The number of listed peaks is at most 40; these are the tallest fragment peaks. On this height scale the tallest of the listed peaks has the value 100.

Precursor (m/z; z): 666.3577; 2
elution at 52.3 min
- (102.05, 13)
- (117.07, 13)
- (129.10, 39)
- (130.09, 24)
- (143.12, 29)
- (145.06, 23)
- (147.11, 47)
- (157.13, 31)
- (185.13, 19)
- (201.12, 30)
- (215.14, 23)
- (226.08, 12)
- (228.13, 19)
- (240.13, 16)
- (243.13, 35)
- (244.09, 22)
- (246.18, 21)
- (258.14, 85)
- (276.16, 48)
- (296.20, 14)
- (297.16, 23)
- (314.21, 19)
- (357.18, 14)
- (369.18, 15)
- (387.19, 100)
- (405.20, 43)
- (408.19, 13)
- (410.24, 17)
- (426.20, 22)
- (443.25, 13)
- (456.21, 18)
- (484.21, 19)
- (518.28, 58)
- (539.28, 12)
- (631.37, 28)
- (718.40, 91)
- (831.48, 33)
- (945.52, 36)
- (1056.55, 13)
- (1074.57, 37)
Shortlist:
1) SGIENLSLIEEK | 0.99
PTMs: none; Calculated mass: 1330.6980 Da; Mass error: +2.1 ppm; Explained intensity: 82%; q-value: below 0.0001; Order taken from the database: S1-G2
Labelled peaks: 387.19: b4 | 718.40: y6 | 258.14: b3 | 518.28: y4 | 276.16: y2 | 147.11: y1 | 405.20: y3 | 129.10: y1-H2O | 1074.57: y9 | 945.52: y8 | 243.13: internal IE | 831.48: y7 | 201.12: internal LS | 631.37: y5 | 130.09: y1-NH3 | 215.14: internal IE-CO | 145.06: b2 | 244.09: internal EN | 314.21: internal LSL | 228.13: internal NL | 484.21: b5-NH3 | 240.13: b3-H2O | 369.18: b4-H2O | 296.20: internal LSL-H2O | 357.18: internal IEN | 443.25: internal SLIE | 117.07: a2 | 102.05: Imm-E | 226.08: internal EN-H2O

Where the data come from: Sample details: material: cell pellet. enzyme=trypsin. Instrument | Q Exactive.